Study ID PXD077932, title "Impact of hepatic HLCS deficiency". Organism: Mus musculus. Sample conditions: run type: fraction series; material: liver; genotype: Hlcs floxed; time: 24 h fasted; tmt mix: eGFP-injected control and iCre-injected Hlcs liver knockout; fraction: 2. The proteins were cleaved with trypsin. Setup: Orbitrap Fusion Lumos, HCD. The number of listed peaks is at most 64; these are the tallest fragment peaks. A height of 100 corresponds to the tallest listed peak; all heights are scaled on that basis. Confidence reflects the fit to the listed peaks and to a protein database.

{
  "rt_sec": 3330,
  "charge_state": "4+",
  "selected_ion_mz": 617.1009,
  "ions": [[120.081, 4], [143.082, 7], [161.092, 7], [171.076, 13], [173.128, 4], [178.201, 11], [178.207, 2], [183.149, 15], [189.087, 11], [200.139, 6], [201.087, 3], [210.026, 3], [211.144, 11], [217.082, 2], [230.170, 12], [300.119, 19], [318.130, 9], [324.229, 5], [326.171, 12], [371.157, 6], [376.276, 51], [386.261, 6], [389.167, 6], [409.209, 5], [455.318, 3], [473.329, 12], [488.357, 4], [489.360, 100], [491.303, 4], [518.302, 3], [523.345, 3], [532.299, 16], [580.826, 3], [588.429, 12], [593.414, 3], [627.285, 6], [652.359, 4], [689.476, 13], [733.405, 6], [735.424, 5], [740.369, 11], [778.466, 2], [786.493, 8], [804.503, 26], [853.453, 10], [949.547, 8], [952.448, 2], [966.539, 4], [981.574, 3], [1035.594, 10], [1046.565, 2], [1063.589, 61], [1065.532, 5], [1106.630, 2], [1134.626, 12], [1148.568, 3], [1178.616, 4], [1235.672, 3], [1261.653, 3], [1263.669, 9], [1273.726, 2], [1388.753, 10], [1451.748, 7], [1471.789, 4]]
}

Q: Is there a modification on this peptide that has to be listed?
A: Yes, report a TMT 6/10/11-plex tag on K21.

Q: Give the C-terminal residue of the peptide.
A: Lysine, i.e. K.

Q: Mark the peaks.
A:
y1: 376.276
y2: 489.360
y3: 588.429
y4: 689.476
y5: 804.503
b2: 189.087
b3: 318.130
b4: 389.167
b9: 981.574
b14: 1451.748
y5-H2O: 786.493
b2-H2O: 171.076
b3-H2O: 300.119
b4-H2O: 371.157
b12-NH3: 1263.669
a2: 161.092
internal PL-CO: 183.149
internal EA: 201.087
internal PL: 211.144
internal DT: 217.082
internal PLI: 324.229
internal PLD: 326.171
internal PLIIR: 593.414
intact tag: 230.170

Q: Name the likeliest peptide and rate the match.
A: STEAPLIIRPDSGNPLDTVLK[TMT6plex] [0.99]

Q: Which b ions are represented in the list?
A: b2, b3, b4, b9 and b14.